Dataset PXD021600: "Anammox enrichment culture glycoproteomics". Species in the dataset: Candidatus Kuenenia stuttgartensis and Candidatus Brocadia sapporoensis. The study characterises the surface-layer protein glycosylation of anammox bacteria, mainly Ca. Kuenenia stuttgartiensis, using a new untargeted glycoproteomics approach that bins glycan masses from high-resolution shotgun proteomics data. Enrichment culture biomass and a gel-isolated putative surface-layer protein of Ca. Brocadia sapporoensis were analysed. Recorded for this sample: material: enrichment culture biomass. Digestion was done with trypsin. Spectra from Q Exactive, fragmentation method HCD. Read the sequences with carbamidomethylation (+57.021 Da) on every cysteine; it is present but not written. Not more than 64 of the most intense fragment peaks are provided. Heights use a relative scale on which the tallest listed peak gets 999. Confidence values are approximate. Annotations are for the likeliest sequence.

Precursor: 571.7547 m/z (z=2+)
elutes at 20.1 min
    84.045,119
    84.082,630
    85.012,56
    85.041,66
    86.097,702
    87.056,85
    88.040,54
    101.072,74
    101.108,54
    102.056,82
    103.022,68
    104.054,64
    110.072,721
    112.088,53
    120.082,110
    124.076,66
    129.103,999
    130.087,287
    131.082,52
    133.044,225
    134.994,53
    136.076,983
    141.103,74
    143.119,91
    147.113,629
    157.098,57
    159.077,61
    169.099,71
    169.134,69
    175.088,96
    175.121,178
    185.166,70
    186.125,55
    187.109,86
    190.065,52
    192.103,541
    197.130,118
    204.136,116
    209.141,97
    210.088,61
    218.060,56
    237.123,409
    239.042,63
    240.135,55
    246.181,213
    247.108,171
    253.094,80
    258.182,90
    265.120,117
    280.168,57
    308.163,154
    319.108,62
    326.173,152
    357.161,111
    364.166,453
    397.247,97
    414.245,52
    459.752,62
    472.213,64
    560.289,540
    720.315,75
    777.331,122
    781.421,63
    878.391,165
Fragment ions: 147.113 -> y1, 204.136 -> y2, 364.166 -> y3, 560.289 -> y5, 720.315 -> y6, 878.391 -> y8, 265.120 -> b2, 129.103 -> y1-H2O, 130.087 -> y1-NH3, 186.125 -> y2-H2O, 187.109 -> y2-NH3, 247.108 -> b2-H2O, 237.123 -> a2, 319.108 -> int(TGC), 357.161 -> int(CPV), 84.082 -> immonium K-NH3, 101.108 -> immonium K, 133.044 -> immonium C(cam), 136.076 -> immonium Y
Interpretation: YTTGCPVCGK (very strong)
PTMs: only the fixed ones
Elemental formula: C47H75N13O16S2
Monoisotopic mass: 1141.4896 Da
Error: +4.6 ppm
Intensity explained: 53%
Backbone bonds with an ion: 6 of 9
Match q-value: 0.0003
Protein: NTP pyrophosphohydrolase MazG-like domain-containing protein (KsCSTR_41810, Q1PXJ9)
Taxon: Kuenenia stuttgartiensis
Residues whose order the peaks leave open: Y1-T2, T3-G4, P6-V7